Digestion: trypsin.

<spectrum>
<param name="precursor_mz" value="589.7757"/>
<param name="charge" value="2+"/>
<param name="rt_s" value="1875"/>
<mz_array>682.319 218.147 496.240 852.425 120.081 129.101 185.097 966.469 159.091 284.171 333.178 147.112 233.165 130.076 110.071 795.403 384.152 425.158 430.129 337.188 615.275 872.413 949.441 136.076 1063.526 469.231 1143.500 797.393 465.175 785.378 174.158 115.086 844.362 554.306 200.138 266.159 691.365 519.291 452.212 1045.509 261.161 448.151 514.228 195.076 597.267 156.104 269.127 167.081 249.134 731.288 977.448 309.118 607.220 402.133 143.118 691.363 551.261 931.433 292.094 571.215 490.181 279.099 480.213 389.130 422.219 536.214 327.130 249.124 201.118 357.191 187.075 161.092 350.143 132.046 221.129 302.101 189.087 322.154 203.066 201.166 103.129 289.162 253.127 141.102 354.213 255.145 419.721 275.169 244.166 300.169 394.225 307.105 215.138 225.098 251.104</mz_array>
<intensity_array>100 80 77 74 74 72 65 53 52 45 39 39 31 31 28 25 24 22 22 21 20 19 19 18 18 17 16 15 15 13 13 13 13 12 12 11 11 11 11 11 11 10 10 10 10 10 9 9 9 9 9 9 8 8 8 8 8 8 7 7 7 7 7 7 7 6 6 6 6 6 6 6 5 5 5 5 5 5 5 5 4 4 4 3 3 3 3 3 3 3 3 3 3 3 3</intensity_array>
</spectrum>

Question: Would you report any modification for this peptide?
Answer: None to report.

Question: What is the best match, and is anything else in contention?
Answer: DPNGLWYDAK
Certainty: near certain

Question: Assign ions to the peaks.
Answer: 129.10 [y(1)-H2O], 136.08 [immonium Y], 147.11 [y(1)], 159.09 [immonium W], 195.08 [b(2)-H2O], 200.14 [y(2)-H2O], 218.15 [y(2)], 251.10 [internal-YD-CO], 269.13 [internal-PNG], 279.10 [internal-YD], 300.17 [internal-LW], 309.12 [b(3)-H2O], 327.13 [b(3)], 333.18 [y(3)], 357.19 [internal-GLW], 384.15 [b(4)], 465.18 [internal-WYD], 480.21 [b(5)-NH3], 496.24 [y(4)], 536.21 [internal-WYDA], 682.32 [y(5)], 795.40 [y(6)], 852.43 [y(7)], 949.44 [y(8)-NH3], 966.47 [y(8)], 1045.51 [y(9)-H2O], 1063.53 [y(9)]

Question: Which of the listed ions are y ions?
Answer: y1, y2, y3, y4, y5, y6, y7, y8 and y9.

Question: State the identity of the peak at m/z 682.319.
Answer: mz=682.319; ion=y(5); description=the last 5 residues (WYDAK), charge 1+

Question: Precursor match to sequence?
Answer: From the calculated m/z, 589.7775, an error of -3.0 ppm follows.

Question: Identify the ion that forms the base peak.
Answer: m/z 682.319 is assigned as y(5), that is, the last 5 residues (WYDAK), charge 1+.